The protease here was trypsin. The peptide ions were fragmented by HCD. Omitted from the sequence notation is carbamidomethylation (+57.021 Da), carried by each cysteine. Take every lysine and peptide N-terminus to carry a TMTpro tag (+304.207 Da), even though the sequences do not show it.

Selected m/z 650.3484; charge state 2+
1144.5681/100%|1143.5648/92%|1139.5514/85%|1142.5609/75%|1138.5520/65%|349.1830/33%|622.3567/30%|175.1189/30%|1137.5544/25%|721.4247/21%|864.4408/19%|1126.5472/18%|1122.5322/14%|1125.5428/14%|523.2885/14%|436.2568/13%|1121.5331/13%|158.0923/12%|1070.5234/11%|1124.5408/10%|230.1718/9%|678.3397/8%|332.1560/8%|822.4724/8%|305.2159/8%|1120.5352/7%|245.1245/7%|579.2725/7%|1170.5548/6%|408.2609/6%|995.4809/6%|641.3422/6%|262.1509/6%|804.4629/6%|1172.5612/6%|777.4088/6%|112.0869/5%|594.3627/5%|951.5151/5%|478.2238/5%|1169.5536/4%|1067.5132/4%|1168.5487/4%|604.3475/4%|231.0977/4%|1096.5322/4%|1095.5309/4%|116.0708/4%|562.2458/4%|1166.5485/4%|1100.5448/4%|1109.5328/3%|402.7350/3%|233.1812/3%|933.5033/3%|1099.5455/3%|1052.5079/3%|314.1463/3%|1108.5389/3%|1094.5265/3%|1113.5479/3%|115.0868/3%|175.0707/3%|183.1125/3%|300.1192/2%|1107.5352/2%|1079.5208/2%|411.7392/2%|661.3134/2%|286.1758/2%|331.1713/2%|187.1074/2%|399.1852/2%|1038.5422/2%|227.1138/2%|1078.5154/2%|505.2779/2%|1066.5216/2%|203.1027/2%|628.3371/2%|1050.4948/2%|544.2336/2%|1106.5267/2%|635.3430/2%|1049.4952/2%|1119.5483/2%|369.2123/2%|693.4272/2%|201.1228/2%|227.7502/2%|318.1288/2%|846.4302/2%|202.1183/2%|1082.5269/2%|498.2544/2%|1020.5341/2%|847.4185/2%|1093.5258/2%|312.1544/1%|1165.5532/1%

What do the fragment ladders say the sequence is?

Converting the precursor at m/z 650.3484 (2+) to neutral mass gives 1298.682 Da.

y-ion series, C-terminus onward, starting at 19.018 (water plus a proton):
y1 175.1189: +156.1011 = R
y2 262.1509: +87.0320 = S
y3 349.1830: +87.0321 = S
y4 478.2238: +129.0408 = E
y5 579.2725: +101.0487 = T
y6 678.3397: +99.0672 = V
y7 777.4088: +99.0691 = V
y8 864.4408: +87.0320 = S
Gap between the last y ion and the whole peptide (MH+): 435.25 = M with the terminal +304.21

b ladder (N-terminus first), start = proton (1.007):
b1 436.2568: +435.2495 = M with the terminal +304.21
b2 523.2885: +87.0317 = S
b3 622.3567: +99.0682 = V
b4 721.4247: +99.0680 = V
b5 822.4724: +101.0477 = T
b6 951.5151: +129.0427 = E
b7 1038.5422: +87.0271 = S
End of the b ladder to MH+ - H2O: 243.14 = a gap that fits R + S (order open)

For the matched peptide, MSVVTESSR, the calculated mass is 1298.682 Da.

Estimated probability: 99%
Peak identities: 349.18 y3 | 622.36 b3 | 175.12 y1 | 721.42 b4 | 864.44 y8 | 523.29 b2 | 436.26 b1 | 158.09 y1-NH3 | 678.34 y6 | 332.16 y3-NH3 | 822.47 b5 | 305.22 whole tag | 245.12 y2-NH3 | 579.27 y5 | 408.26 a1 | 641.34 precursor-H2O++ | 262.15 y2 | 804.46 b5-H2O | 777.41 y7 | 112.09 Imm-R-NH3 | 594.36 a3 | 951.52 b6 | 478.22 y4 | 604.35 b3-H2O | 562.25 y5-NH3 | 933.50 b6-H2O | 300.12 internal TES-H2O | 661.31 y6-NH3 | 286.18 internal SVV | 331.17 y3-H2O | 1038.54 b7 | 505.28 b2-H2O | 693.43 a4 | 318.13 internal TES | 846.43 y8-H2O | 1020.53 b7-H2O | 847.42 y8-NH3